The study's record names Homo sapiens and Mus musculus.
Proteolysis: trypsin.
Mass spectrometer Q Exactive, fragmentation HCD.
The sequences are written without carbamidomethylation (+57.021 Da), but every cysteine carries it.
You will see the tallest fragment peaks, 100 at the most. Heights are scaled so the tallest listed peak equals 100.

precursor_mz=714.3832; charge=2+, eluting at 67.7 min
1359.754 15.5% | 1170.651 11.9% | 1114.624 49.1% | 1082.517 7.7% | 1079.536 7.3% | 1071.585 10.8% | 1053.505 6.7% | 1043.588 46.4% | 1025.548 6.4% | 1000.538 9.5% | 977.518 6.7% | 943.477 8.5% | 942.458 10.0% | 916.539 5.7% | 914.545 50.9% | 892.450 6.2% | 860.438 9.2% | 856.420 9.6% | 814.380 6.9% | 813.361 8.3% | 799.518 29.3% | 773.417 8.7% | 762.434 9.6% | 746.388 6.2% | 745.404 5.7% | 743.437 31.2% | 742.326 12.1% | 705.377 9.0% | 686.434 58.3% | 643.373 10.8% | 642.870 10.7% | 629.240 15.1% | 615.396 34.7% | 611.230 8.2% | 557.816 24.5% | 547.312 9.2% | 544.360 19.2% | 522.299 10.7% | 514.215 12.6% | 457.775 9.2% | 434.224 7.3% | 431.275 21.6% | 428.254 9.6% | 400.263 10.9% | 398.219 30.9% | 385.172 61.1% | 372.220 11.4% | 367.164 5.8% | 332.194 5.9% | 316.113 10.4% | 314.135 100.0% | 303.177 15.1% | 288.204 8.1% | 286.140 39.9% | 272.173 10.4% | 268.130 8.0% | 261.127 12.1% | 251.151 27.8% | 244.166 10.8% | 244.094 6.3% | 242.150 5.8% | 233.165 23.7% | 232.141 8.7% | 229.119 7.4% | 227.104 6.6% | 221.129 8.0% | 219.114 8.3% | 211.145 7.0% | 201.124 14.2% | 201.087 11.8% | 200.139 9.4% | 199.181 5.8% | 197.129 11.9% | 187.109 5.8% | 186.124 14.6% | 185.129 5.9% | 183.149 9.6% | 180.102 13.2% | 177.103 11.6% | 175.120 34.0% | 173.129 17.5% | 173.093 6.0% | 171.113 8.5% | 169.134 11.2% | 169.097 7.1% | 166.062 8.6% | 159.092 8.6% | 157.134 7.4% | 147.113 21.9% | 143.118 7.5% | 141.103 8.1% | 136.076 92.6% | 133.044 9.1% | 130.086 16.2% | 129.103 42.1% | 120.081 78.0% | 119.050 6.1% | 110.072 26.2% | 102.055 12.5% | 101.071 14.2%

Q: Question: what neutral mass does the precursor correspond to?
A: The value is 1426.752 Da, the product of (m/z − 1.00728) and 2.

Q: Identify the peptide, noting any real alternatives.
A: (fo)-DGLAEDLAALKQR
Confidence in the match: 0.85

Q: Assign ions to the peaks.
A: 101.071 = imm(Q) | 102.055 = imm(E) | 143.118 = internal GL-CO | 157.134 = internal LA-CO | 171.113 = internal GL | 173.093 = internal AE-CO | 175.120 = y1 | 185.129 = internal LA | 201.087 = internal AE | 201.124 = internal DL-CO | 229.119 = internal DL | 242.150 = internal GLA | 286.140 = a3 | 303.177 = y2 | 314.135 = b3 | 316.113 = internal AED | 367.164 = b4-H2O | 385.172 = b4 | 400.263 = y7^2+ | 431.275 = y3 | 457.775 = y8^2+ | 514.215 = b5 | 522.299 = y9^2+ | 544.360 = y4 | 557.816 = y10^2+ | 611.230 = b6-H2O | 615.396 = y5 | 629.240 = b6 | 642.870 = y12^2+ | 643.373 = y12^2+ isotope | 686.434 = y6 | 705.377 = prec-H2O^2+ | 742.326 = b7 | 799.518 = y7 | 813.361 = b8 | 914.545 = y8 | 1043.588 = y9 | 1114.624 = y10

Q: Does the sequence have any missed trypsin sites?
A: Yes: after K11 (1 in all).